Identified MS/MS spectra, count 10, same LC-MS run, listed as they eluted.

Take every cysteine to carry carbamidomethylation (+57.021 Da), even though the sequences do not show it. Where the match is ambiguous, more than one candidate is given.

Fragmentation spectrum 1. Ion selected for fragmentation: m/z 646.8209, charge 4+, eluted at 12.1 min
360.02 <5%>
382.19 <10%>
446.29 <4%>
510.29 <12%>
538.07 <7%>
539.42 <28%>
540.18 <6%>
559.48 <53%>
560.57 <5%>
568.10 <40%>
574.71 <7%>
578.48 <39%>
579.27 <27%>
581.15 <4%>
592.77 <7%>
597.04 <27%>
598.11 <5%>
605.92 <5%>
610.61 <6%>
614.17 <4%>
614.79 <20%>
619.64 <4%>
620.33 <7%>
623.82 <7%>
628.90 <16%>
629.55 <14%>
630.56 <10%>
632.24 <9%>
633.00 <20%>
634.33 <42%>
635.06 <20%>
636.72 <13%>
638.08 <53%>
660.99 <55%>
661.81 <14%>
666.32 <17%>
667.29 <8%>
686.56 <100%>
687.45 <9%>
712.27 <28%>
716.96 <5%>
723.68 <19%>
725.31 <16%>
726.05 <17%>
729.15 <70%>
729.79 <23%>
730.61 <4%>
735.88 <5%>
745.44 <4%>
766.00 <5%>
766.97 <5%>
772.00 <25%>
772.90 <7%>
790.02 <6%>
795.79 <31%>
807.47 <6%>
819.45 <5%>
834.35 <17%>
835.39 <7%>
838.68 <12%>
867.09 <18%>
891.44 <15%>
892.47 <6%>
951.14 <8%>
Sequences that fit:
1) EAAQQRPAGPEEGEGPAQRPQQPR [99%]
Modifications: none
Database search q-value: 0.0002
Peak annotations: 382.19 -> b4-18 or y3-18 | 510.29 -> y4-18 or b5-18 | 539.42 -> y9^2 | 559.48 -> y15^3 | 568.10 -> y10^2 or b11^2 | 578.48 -> y16^3 | 633.00 -> b12^2 | 634.33 -> y18^3 | 660.99 -> y12^2 | 666.32 -> b6-18 | 686.56 -> y19^3 or b20^3 | 725.31 -> y13^2 | 726.05 -> b14^2 | 729.15 -> y20^3 or b21^3 | 772.00 -> y21^3 or b22^3 | 795.79 -> y22^3 | 834.35 -> b8-18 | 838.68 -> y15^2 or b17^2 | 867.09 -> y16^2 | 891.44 -> b9-18 or y7-18 | 951.14 -> y18^2

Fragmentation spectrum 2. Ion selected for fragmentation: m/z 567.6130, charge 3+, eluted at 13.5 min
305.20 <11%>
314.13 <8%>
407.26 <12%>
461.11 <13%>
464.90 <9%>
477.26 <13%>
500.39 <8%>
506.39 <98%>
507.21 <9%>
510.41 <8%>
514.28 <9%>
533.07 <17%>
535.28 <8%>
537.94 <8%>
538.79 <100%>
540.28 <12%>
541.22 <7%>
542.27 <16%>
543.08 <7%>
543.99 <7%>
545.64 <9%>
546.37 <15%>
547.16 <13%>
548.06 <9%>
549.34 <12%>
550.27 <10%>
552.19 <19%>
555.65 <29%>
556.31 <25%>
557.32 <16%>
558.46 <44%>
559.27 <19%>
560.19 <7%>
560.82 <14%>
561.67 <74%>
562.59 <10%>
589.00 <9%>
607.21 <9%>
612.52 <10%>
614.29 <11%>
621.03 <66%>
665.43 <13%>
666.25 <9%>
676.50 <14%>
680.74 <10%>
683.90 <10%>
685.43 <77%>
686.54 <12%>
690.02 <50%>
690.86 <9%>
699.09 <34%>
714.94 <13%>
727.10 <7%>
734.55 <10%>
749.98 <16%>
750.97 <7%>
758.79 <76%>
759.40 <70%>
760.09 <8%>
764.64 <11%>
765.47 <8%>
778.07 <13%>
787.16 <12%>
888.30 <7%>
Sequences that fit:
1) SPFEVNVDKAHGDASK [99%]
Modifications: none
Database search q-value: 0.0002
Peak annotations: 305.20 -> y3 | 314.13 -> b3-18 | 407.26 -> y8^2 | 461.11 -> b4 | 464.90 -> y9^2 | 477.26 -> y5 | 506.39 -> y14^3 | 514.28 -> y10^2 | 535.28 -> b10-18^2 | 538.79 -> y15^3 | 542.27 -> b5-18 | 543.08 -> b5-18 isotope | 561.67 -> prec-18^3 | 614.29 -> y6 | 621.03 -> y12^2 | 685.43 -> y7 or y13^2 | 690.02 -> b13-18^2 | 699.09 -> b13^2 | 734.55 -> b14^2 | 758.79 -> y14^2 | 778.07 -> b15^2 | 888.30 -> b8

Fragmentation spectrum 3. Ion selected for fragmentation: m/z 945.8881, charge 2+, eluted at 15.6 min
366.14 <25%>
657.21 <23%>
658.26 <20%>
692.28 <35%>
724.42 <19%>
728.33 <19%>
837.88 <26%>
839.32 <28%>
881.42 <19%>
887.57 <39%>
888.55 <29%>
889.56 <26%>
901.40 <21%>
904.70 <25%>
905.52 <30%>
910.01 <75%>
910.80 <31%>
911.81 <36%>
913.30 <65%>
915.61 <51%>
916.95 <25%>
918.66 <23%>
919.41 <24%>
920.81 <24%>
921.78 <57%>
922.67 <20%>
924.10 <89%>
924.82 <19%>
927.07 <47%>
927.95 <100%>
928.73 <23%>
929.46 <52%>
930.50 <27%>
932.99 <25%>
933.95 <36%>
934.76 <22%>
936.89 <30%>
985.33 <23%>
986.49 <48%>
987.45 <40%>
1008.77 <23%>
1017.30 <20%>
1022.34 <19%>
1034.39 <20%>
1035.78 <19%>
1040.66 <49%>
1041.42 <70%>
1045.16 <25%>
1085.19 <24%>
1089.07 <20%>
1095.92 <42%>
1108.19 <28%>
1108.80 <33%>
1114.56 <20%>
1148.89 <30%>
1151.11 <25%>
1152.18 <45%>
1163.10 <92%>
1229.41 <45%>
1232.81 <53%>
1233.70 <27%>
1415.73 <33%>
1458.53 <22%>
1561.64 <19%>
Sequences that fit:
1) ESSETQDQFM(ox)TADETR [90%]
Modifications: oxidation on M10
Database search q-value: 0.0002
Peak annotations: 692.28 -> y6 | 837.88 -> y14^2 | 839.32 -> y7 | 881.42 -> y15^2 | 905.52 -> b8 | 936.89 -> prec-18^2 | 986.49 -> y8 | 1034.39 -> b9-18 | 1114.56 -> y9 | 1229.41 -> y10 | 1458.53 -> y12

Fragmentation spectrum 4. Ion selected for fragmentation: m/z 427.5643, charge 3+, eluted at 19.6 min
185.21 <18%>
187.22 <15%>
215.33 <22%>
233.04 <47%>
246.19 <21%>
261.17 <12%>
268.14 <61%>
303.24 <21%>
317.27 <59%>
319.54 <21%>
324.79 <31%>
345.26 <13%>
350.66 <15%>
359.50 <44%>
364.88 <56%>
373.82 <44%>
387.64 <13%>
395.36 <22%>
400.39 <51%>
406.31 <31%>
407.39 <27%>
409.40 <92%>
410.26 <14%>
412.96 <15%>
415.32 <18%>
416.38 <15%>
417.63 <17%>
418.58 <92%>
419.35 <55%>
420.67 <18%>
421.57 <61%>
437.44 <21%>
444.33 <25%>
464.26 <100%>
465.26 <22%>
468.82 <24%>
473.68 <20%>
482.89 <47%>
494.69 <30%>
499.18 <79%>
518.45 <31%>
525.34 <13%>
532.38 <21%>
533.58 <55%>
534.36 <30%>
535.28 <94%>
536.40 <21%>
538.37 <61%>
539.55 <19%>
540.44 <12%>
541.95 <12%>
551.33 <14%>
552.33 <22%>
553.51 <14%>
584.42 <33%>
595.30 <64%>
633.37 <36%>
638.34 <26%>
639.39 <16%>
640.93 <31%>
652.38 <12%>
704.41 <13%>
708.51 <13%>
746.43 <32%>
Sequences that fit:
1) LRDFTLAM(ox)AAR [99%]
Modifications: oxidation on M8
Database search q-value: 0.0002
Peak annotations: 246.19 -> y2 | 268.14 -> y5^2 | 317.27 -> y3 or b5^2 | 324.79 -> y6^2 | 373.82 -> b6^2 | 409.40 -> b7^2 | 421.57 -> prec-18^3 | 464.26 -> y4 | 465.26 -> y4 isotope | 482.89 -> b8^2 | 518.45 -> b9^2 | 532.38 -> b4 | 535.28 -> y5 | 536.40 -> y5 isotope | 584.42 -> y10^2 | 633.37 -> b5 | 746.43 -> b6

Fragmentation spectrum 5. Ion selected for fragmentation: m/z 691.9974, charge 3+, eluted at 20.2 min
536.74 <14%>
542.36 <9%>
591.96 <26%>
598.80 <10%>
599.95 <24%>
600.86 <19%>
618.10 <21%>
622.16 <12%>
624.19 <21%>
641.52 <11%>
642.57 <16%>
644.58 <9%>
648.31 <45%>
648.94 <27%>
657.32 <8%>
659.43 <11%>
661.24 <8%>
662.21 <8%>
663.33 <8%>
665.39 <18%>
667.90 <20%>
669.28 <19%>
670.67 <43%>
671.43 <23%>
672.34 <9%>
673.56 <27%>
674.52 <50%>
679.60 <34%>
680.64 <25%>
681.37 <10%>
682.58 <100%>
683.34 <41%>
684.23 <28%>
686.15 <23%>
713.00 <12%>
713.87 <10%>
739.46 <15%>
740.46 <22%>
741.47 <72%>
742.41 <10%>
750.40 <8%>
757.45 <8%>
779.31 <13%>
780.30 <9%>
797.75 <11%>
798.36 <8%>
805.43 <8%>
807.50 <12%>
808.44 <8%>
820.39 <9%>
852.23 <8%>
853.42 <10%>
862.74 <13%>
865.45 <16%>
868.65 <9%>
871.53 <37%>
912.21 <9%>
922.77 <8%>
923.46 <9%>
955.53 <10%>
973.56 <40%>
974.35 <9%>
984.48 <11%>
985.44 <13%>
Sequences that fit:
1) KTDGVYDPVEYDKYPER [90%]
Modifications: none
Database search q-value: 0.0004
Peak annotations: 599.95 -> y9^2 | 648.31 -> y10^2 | 779.31 -> b7 | 807.50 -> y6 | 865.45 -> y14^2 | 922.77 -> y15^2 | 973.56 -> y16^2

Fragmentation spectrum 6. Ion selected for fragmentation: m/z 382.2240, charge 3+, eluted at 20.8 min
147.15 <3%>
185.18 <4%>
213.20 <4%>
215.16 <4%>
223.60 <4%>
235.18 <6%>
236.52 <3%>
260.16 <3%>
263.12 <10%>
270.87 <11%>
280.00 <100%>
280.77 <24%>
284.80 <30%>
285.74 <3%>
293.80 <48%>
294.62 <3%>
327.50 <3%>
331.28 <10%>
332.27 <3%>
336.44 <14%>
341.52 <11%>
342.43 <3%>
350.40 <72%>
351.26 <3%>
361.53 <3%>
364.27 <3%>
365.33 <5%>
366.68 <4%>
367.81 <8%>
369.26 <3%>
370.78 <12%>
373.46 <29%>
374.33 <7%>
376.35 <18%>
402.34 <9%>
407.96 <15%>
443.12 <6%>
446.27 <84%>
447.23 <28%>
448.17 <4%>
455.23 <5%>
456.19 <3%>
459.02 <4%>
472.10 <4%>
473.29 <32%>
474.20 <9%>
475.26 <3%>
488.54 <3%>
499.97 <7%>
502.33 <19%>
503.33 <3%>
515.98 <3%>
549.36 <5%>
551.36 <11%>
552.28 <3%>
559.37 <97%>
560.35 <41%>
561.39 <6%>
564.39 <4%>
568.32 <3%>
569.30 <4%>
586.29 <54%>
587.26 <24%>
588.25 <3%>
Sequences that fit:
1) NKETLLDAIK [99%]
Modifications: none
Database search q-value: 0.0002
Peak annotations: 147.15 -> y1 | 215.16 -> a2 | 260.16 -> y2 | 280.00 -> y5^2 | 284.80 -> b5-18^2 | 293.80 -> b5^2 | 331.28 -> y3 | 350.40 -> b6^2 | 376.35 -> prec-18^3 | 407.96 -> b7^2 | 446.27 -> y4 | 447.23 -> y4 isotope | 455.23 -> b4-18 | 473.29 -> b4 | 474.20 -> b4 isotope | 559.37 -> y5 | 560.35 -> y5 isotope | 586.29 -> b5 | 587.26 -> b5 isotope

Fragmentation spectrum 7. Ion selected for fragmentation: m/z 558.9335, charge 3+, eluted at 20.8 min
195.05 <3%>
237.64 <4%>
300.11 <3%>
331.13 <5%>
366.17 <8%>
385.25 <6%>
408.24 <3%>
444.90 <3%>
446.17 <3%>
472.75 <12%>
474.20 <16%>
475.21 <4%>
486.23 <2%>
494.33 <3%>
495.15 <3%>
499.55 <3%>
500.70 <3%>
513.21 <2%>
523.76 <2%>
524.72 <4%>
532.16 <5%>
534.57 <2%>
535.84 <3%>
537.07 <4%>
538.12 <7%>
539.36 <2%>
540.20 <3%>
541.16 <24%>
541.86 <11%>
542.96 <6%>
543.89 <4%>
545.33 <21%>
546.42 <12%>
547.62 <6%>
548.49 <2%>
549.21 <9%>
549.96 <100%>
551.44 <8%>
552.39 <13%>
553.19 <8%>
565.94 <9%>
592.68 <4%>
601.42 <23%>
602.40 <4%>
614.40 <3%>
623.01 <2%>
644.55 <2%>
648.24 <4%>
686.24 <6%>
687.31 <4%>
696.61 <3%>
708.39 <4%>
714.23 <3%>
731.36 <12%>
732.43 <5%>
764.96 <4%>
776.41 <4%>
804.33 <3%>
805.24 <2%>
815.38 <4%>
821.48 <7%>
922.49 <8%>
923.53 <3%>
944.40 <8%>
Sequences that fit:
1) KGEELEEEWAPTEK [90%]
Modifications: none
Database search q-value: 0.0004
Peak annotations: 408.24 -> b7^2 | 472.75 -> b8^2 | 474.20 -> y4 | 475.21 -> y4 isotope | 540.20 -> b5-17 | 545.33 -> y5 | 565.94 -> b9^2 | 601.42 -> b10^2 | 686.24 -> b6 | 731.36 -> y6 | 732.43 -> y6 isotope | 815.38 -> b7 | 944.40 -> b8

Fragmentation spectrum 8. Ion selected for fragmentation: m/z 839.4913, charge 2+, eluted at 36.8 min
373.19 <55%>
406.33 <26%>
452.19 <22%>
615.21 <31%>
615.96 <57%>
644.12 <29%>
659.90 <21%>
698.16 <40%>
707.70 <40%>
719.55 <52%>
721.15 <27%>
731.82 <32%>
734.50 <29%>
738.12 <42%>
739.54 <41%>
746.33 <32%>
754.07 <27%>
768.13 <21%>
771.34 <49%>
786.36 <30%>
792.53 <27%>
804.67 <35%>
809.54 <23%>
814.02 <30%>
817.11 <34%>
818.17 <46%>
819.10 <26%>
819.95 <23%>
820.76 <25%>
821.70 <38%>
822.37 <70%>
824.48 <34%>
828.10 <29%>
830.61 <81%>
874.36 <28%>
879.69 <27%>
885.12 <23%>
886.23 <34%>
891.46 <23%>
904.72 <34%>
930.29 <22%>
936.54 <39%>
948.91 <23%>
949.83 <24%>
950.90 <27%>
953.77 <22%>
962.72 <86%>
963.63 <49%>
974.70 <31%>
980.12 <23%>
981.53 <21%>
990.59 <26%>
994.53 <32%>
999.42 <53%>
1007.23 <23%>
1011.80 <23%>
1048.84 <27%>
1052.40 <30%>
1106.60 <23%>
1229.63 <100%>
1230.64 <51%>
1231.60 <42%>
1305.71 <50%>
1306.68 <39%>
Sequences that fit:
1) GLLGPLKLDSPLTPEK [90%]
Modifications: none
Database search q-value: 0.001
Peak annotations: 373.19 -> y3 | 698.16 -> y13^2 | 771.34 -> y7 | 792.53 -> b8 | 830.61 -> prec-18^2 | 886.23 -> y8 | 981.53 -> y9-18 | 994.53 -> b10 | 999.42 -> y9 | 1305.71 -> b13 | 1306.68 -> b13 isotope

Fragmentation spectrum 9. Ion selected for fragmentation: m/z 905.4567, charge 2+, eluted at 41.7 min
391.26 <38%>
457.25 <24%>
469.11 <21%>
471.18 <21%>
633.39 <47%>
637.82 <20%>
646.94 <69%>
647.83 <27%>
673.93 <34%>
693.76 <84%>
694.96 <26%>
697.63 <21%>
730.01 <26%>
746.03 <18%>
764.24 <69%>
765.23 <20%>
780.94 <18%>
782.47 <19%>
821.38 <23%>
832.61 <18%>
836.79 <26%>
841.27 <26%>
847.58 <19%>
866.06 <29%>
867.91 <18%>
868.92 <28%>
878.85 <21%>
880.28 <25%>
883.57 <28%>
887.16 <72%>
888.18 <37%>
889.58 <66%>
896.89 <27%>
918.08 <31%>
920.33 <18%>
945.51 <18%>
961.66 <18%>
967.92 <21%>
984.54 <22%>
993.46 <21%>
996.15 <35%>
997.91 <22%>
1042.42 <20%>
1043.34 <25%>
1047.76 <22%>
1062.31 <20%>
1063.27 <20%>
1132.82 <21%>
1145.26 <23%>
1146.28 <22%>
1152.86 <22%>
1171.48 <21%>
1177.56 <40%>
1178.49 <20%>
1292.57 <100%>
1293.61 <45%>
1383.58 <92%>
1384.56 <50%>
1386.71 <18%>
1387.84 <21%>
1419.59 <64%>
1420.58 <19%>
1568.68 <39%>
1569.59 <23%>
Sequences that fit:
1) KIANPDFFEDLEPFK [99%]
Modifications: none
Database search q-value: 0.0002
Peak annotations: 391.26 -> y3 | 633.39 -> y5 | 832.61 -> b14^2 or y14-18^2 | 1171.48 -> y9 | 1177.56 -> b10 | 1178.49 -> b10 isotope | 1383.58 -> y11 | 1384.56 -> y11 isotope | 1419.59 -> b12 | 1420.58 -> b12 isotope | 1568.68 -> y13 | 1569.59 -> y13 isotope

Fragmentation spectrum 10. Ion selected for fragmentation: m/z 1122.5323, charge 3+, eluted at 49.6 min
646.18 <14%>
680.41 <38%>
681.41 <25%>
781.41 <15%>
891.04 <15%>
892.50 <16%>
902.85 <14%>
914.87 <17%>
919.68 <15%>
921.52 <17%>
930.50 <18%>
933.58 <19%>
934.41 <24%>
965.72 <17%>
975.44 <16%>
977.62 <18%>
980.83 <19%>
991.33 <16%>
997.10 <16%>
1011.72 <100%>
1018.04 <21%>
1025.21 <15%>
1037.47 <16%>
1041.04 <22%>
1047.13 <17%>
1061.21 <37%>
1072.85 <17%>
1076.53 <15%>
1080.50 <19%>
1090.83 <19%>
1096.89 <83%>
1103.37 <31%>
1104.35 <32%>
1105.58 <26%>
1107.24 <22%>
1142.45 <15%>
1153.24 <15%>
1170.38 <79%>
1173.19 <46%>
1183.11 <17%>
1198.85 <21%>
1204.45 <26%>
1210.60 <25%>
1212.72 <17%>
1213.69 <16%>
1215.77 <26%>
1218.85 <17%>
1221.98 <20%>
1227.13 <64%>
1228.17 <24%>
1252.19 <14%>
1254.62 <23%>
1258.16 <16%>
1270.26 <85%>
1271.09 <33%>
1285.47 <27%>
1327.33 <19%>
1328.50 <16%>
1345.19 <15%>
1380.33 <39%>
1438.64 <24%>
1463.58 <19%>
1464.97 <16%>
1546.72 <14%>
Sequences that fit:
1) EM(ox)QSDGYSIFAVGVADADYSELVSIGSKPSAR [90%]
Modifications: oxidation on M2
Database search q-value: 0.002
Peak annotations: 646.18 -> b6-18 | 933.58 -> y18^2 | 1011.72 -> y20^2 | 1061.21 -> y21^2 | 1096.89 -> y22^2 | 1170.38 -> y23^2 | 1183.11 -> b22^2 | 1227.13 -> y24^2 | 1270.26 -> y25^2 | 1380.33 -> y27^2

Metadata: Material from Equus caballus was analysed. Cleaved with trypsin. Acquired on Orbitrap Fusion. Expect fragment mass errors of up to 0.5 m/z.